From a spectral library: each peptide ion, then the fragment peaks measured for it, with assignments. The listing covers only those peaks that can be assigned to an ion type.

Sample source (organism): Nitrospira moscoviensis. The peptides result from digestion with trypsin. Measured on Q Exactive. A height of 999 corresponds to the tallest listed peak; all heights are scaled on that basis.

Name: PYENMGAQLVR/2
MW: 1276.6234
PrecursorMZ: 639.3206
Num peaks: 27
101.072 168 immonium Q
102.056 143 immonium E
104.054 68 immonium M
112.087 92 immonium R-NH3
129.066 63 GA internal
136.076 734 immonium Y
157.109 55 y1-H2O
158.092 120 y1-NH3
175.119 655 y1
185.165 472 LV-CO internal
200.104 47 AQ internal
213.160 206 LV internal
233.129 999 a2
257.125 70 GAQ internal
261.124 326 b2
265.117 73 YE-CO internal
274.187 53 y2
293.114 60 YE internal
390.167 136 b3
504.211 96 b4
586.365 52 y5
643.390 304 y6
774.431 175 y7
888.474 264 y8
1000.488 66 y9-NH3
1017.515 367 y9
1180.575 166 y10
Estimated confidence: almost certain